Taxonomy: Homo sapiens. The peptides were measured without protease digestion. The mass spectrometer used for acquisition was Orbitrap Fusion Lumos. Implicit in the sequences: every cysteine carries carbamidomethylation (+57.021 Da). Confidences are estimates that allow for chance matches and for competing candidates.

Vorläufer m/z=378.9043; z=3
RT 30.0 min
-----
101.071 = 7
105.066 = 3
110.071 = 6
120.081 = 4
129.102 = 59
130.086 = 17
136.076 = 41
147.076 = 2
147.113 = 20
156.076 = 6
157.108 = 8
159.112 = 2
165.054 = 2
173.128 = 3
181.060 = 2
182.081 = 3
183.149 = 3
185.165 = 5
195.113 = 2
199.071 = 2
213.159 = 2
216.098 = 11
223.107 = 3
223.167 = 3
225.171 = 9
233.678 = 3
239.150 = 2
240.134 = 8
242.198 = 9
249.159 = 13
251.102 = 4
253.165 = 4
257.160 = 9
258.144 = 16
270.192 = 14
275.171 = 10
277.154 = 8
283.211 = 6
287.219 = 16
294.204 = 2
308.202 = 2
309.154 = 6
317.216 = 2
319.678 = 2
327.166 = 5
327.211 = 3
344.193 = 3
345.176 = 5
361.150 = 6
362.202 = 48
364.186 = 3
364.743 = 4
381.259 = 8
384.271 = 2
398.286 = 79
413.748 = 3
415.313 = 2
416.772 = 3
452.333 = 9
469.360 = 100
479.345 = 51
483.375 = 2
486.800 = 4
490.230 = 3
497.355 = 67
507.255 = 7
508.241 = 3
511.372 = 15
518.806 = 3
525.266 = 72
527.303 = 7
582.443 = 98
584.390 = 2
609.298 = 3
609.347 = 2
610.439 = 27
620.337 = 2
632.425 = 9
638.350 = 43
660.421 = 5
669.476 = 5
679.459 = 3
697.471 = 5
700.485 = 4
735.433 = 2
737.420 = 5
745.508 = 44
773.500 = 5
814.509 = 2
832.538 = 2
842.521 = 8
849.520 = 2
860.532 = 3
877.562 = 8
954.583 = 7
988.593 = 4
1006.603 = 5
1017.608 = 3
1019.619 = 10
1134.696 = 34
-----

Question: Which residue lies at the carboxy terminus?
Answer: Lysine (K)

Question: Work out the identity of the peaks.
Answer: 147.11: y(1) +K, 275.17: y(2) +Q, 362.20: y(3) +S, 525.27: y(4) +Y, 638.35: y(5) +L, 319.68: y(5)^2, 737.42: y(6) +V, 270.19: b(2) +RL, 398.29: b(3) +K, 497.36: b(4) +V, 610.44: b(5) +L, 773.50: b(6) +Y, 860.53: b(7) +S, 988.59: b(8) +Q, 129.10: y(1)-18, 130.09: y(1)-17, 257.16: y(2)-18, 258.14: y(2)-17, 344.19: y(3)-18, 345.18: y(3)-17, 507.26: y(4)-18, 508.24: y(4)-17, 620.34: y(5)-18, 253.17: b(2)-17, 381.26: b(3)-17, 479.35: b(4)-18, 842.52: b(7)-18, 242.20: a(2), 469.36: a(4), 582.44: a(5), 745.51: a(6), 832.54: a(7), 1134.70: prec, 185.17: int(VL-28), 213.16: int(VL), 216.10: int(SQ), 223.11: int(YS-28), 249.16: int(LY-28), 251.10: int(YS), 277.15: int(LY), 364.19: int(LYS), 101.07: imm. Q, 136.08: imm. Y

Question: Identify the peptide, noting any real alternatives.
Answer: RLKVLYSQK - almost certain

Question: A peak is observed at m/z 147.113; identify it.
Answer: Ion: y(1). m/z: 147.113. Corresponds to the last residue (K), charge 1+.